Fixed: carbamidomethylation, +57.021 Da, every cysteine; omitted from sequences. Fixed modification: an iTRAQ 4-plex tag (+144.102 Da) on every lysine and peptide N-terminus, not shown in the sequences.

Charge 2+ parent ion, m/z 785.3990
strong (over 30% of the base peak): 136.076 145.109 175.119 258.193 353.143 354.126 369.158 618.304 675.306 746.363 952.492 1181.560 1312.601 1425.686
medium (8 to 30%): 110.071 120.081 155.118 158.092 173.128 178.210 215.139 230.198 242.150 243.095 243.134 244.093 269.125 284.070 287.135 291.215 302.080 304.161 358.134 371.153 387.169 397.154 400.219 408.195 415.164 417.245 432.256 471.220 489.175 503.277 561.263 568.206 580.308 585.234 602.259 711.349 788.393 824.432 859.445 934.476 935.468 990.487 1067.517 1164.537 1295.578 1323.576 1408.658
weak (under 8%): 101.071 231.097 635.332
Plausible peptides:
1. IMNDQLMYLER 0.99
PTMs: only the fixed ones
Elemental formula: C65[13C]3H112N17[15N]O20S2
Calculated monoisotopic mass: 1568.7813 Da
Mass error: +1.4 ppm
Backbone bonds with an ion: 10 of 10
Taxon: Mus musculus
Observed mass: 1568.783 Da
Residues whose order the peaks leave open: none
Explained peaks: y1 175.119; y2 304.161; y3 417.245; y4 580.308; y5 711.349; y6 824.432; y7 952.492; y8 1067.517; y9 1181.560; y10 1312.601; b1 258.193; b3 503.277; b4 618.304; b5 746.363; b6 859.445; b7 990.487; y1-NH3 158.092; y2-NH3 287.135; y3-NH3 400.219; y7-H2O 934.476; y7-NH3 935.468; y9-NH3 1164.537; y10-NH3 1295.578; a1 230.198; int. LE-CO 215.139; int. QL 242.150; int. LE 243.134; int. DQ 244.093; int. NDQ 358.134; int. LMY 408.195; int. NDQL 471.220; int. MNDQ 489.175; Imm-Q 101.071; Imm-Y 136.076; tag ion 145.109

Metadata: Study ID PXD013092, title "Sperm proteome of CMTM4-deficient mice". Sampled organism(s): Mus musculus. Recorded for this sample: material: sperm; itraq mix: Cmtm4 knockout and wild type. Digestion: trypsin. The measurements were made on Q Exactive.